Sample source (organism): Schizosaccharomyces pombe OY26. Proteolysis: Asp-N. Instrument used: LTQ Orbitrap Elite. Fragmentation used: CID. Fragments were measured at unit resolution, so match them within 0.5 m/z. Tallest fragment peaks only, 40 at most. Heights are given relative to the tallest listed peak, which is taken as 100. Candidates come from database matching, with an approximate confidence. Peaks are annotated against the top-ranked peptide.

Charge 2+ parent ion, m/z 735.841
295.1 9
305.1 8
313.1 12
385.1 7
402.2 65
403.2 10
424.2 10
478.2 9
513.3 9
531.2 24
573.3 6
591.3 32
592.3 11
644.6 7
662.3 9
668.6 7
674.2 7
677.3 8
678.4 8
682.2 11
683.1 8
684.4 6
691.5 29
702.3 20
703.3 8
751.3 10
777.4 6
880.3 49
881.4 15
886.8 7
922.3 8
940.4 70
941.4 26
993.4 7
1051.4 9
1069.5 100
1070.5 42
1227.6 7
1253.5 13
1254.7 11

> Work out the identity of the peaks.
305.1  y3
402.2  y4
531.2  y5
751.3  y7
880.3  y8
993.4  y9
1227.6  y11
678.4  y12²⁺
478.2  b4
591.3  b5
777.4  b7
940.4  b8
1069.5  b9
1253.5  b11
691.5  b12²⁺
385.1  y4-NH3
513.3  y5-H2O
677.3  y6-NH3
313.1  b3-H2O
573.3  b5-H2O
702.3  b6-H2O
922.3  b8-H2O
1051.4  b9-H2O
403.2  y4 iso1
592.3  b5 iso1
881.4  y8 iso1
941.4  b8 iso1
1070.5  b9 iso1
1254.7  b11 iso1

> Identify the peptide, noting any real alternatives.
DKSFIEGYEPSQA
Confidence: high, 99%

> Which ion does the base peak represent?
m/z 1069.5 is assigned as b9, that is, the first 9 residues (DKSFIEGYE), charge 1+.

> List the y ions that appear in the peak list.
y3, y4, y5, y7, y8, y9, y11 and y12.

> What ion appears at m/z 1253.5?
m/z 1253.5 is b11: the first 11 residues (DKSFIEGYEPS), charge 1+.